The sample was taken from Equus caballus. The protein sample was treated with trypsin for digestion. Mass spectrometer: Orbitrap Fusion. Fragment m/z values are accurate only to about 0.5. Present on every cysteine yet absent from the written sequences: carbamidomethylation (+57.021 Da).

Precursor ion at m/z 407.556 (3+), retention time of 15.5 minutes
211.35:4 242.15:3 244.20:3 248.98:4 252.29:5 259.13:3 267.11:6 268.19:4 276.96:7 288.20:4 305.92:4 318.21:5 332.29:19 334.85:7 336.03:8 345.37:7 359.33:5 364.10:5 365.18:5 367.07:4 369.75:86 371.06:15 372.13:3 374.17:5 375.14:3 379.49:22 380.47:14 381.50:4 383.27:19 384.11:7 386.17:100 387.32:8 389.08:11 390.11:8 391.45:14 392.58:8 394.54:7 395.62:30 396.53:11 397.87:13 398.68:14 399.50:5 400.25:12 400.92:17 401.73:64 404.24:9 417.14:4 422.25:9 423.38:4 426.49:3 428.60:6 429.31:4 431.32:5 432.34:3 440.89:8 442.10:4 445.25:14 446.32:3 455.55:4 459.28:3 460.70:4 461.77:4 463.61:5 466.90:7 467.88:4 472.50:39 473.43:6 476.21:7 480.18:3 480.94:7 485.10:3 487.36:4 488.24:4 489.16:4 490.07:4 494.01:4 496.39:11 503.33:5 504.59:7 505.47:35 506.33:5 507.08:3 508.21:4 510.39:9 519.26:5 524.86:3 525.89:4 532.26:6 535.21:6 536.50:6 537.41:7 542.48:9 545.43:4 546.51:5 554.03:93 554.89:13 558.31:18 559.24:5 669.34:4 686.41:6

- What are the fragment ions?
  [(244.20, "y2 +PK"), (445.25, "y4 +SN"), (558.31, "y5 +L"), (686.41, "y6 +Q"), (400.25, "y7++ +I"), (542.48, "y9++ +FH"), (422.25, "b3 +HFH"), (332.29, "b5++ +IQ"), (389.08, "b6++ +L"), (404.24, "b3-H2O"), (401.73, "parent-H2O+++"), (446.32, "y4 M+1"), (559.24, "y5 M+1")]

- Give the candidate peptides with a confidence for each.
  HFHIQLSNPK
Chance of being right: 99%

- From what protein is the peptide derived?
  Integrin beta (ITGB4, A0A9L0RKR0), residues 1079 to 1088.